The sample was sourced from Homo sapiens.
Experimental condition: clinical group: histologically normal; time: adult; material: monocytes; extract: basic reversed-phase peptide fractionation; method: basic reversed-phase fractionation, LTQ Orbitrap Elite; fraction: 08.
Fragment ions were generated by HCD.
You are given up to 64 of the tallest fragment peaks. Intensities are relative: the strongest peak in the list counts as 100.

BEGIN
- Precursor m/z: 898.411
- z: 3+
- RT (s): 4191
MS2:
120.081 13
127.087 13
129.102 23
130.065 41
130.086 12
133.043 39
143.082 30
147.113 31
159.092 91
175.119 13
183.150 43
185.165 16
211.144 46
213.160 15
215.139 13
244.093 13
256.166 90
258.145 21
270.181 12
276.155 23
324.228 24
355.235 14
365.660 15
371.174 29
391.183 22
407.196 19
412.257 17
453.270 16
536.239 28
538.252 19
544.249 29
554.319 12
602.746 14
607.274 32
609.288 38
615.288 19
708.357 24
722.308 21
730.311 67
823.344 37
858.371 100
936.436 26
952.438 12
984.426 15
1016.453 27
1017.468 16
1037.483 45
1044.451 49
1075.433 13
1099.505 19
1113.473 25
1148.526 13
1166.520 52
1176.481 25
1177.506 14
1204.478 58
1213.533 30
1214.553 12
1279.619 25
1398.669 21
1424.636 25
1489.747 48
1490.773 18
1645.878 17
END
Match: RNTGDADQWC(+57.02)PLLETLTDAEMEK
Assignment confidence: 99%
Alternative assignments: n/a
Mods: carbamidomethylation on C10; Elemental formula: C112H177N31O42S2; Explained intensity: 66%; Bond coverage: 17 of 22; Protein: SWI/SNF-related matrix-associated actin-dependent regulator of chromatin subfamily B member 1 (SMARCB1, Q12824); Position in protein: 341-363; Neutral mass: 2692.211 Da
Peaks accounted for:
- 129.102: y1-H2O
- 130.086: y1-NH3
- 133.043: Imm-C(cam)
- 147.113: y1
- 159.092: Imm-W
- 183.150: PL-CO internal
- 211.144: PL internal
- 215.139: TL internal
- 244.093: DQ internal
- 258.145: y2-H2O
- 276.155: y2
- 324.228: PLL internal
- 365.660: b7²⁺
- 371.174: C(+57.02)PL internal
- 407.196: y3
- 453.270: PLLE internal
- 536.239: y4
- 544.249: b5
- 554.319: PLLET internal
- 602.746: b10²⁺
- 607.274: y5
- 615.288: b6
- 722.308: y6
- 730.311: b7
- 823.344: y7
- 858.371: b8
- 936.436: y8
- 1016.453: a9
- 1037.483: y9
- 1044.451: b9
- 1148.526: y10-H2O
- 1166.520: y10
- 1176.481: a10
- 1204.478: b10
- 1279.619: y11
- 1489.747: y13